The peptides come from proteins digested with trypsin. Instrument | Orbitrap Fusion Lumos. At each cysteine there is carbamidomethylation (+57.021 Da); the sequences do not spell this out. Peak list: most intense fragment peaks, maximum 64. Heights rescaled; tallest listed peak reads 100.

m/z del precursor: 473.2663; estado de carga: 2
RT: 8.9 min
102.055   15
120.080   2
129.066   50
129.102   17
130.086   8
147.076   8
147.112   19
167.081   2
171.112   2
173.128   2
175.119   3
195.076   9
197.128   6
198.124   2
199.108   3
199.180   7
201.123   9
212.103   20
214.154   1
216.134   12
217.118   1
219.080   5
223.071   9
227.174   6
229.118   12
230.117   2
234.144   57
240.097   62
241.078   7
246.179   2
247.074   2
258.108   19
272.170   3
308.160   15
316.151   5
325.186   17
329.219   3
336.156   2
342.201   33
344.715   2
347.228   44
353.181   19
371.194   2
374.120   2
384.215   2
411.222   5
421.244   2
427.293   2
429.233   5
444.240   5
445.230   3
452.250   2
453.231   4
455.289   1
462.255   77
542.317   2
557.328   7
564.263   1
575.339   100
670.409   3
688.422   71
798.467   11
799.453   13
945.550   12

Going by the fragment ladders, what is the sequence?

The precursor at m/z 473.2663 with charge 2+ has a neutral mass of 944.518 Da.

y series | from C-terminus | start H2O + H+ (19.018):
y1 147.112: +128.094 = K
y2 234.144: +87.032 = S
y3 347.228: +113.084 = L/I
y4 462.255: +115.027 = D
y5 575.339: +113.084 = L/I
y6 688.422: +113.083 = L/I
Last y ion to whole peptide (MH+): 257.10 = possibly A + W, or C(+57.02) + P, or E + Q

b ions, from the N-terminus, starting at a proton (1.007):
b2 258.108: +257.101 = possibly A + W, or C(+57.02) + P, or E + Q
b3 371.194: +113.086 = L/I

These singly charged ions give only part of the sequence: {257.101}LLDLSK. L stands for leucine or isoleucine, which have the same mass.

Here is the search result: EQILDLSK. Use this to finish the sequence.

- EQ: calculated 257.101, observed 257.101
Total: 944.518 Da calculated, 944.518 Da from the precursor.

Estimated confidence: 99%
Marked peaks:
| m/z | ion |
|---|---|
| 102.055 | a1 |
| 129.102 | y1-H2O |
| 130.086 | y1-NH3 |
| 147.112 | y1 |
| 173.128 | internal LS-CO |
| 199.180 | internal IL-CO |
| 201.123 | internal LS |
| 216.134 | y2-H2O |
| 217.118 | y2-NH3 |
| 227.174 | internal IL |
| 229.118 | internal LD |
| 234.144 | y2 |
| 240.097 | b2-H2O |
| 258.108 | b2 |
| 316.151 | internal DLS |
| 329.219 | y3-H2O |
| 342.201 | internal ILD |
| 344.715 | y6(2+) |
| 347.228 | y3 |
| 353.181 | b3-H2O |
| 371.194 | b3 |
| 429.233 | internal LDLS |
| 444.240 | y4-H2O |
| 445.230 | y4-NH3 |
| 455.289 | internal ILDL |
| 462.255 | y4 |
| 557.328 | y5-H2O |
| 575.339 | y5 |
| 670.409 | y6-H2O |
| 688.422 | y6 |
| 798.467 | y7-H2O |
| 799.453 | y7-NH3 |